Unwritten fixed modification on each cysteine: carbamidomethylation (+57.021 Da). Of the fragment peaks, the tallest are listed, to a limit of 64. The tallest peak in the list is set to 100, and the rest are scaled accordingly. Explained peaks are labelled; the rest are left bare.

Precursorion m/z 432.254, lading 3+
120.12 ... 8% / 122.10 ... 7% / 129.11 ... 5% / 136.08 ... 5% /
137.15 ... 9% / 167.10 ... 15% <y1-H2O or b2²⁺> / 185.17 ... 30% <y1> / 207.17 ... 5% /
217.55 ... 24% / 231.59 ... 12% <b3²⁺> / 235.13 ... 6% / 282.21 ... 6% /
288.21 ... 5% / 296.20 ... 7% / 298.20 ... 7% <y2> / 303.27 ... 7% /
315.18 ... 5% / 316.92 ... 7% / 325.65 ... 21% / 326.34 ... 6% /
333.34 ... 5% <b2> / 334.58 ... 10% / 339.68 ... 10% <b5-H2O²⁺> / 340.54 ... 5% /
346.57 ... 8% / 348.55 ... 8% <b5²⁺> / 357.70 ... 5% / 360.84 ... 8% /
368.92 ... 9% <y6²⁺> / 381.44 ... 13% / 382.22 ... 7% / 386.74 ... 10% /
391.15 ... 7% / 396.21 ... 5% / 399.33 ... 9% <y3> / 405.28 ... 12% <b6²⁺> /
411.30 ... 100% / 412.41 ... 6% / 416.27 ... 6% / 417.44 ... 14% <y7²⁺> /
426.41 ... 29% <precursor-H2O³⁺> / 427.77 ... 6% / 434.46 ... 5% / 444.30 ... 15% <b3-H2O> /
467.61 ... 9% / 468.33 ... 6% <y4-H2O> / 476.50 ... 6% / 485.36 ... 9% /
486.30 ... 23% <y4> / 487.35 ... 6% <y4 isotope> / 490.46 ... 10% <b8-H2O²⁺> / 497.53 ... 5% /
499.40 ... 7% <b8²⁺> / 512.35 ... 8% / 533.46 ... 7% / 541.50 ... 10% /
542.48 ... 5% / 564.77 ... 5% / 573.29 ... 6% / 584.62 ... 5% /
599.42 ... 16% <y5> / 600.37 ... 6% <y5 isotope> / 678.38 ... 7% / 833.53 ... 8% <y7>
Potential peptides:
  R[Label:13C(6)15N(4)]R[Label:13C(6)15N(4)]EPHISTLR[Label:13C(6)15N(4)] | 0.99
Intensity explained: 38% | Backbone bonds with an ion: 8 of 9 | Neutral mass: 1293.740 Da | Residues whose order the peaks leave open: none

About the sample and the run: Derived from Homo sapiens. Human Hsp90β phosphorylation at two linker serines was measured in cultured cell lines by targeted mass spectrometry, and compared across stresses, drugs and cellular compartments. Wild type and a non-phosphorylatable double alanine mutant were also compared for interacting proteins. The instrument was Orbitrap Fusion. MS2 resolution: low (0.5 m/z tolerance).